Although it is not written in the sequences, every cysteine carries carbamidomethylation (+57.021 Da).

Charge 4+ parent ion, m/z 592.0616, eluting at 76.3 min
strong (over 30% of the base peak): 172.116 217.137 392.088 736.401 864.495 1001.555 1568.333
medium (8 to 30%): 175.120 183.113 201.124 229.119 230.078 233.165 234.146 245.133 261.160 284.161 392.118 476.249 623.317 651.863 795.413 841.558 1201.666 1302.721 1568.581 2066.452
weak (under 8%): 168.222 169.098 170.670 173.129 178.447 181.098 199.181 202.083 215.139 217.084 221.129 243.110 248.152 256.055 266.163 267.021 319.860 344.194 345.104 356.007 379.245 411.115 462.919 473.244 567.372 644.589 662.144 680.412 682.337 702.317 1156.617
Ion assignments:
234.146	y2+ +SK
476.249	y4+ +NQ
623.317	y5+ +F
736.401	y6+ +L
864.495	y7+ +K
1001.555	y8+ +H
1201.666	y10+ +SL
1302.721	y11+ +T
651.863	y11++
245.133	b2+ +ML
473.244	b4+ +LD
702.317	b6+ +ND
344.194	y3-H2O+
217.137	a2+
173.129	SL-CO internal
183.113	SL-H2O internal
201.124	SL internal
202.083	DN-CO internal
215.139	LT internal
217.084	DT internal
229.119	LD internal
230.078	DN internal
233.165	FL-CO internal
243.110	NQ internal
261.160	FL internal
266.163	HK internal
345.104	DND internal
379.245	LHK internal
Match: MLLDNDTFLTSLHKLFNQSK
Chance of being right: 99%
Mods: none | Intensity explained: 56% | Bond coverage: 11 of 19 | Neutral mass: 2364.217 Da

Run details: Sample species: Schistosoma mansoni. Sample details: material: esophageal fragment; time: adult, 45 days after mouse infection. enzyme=trypsin.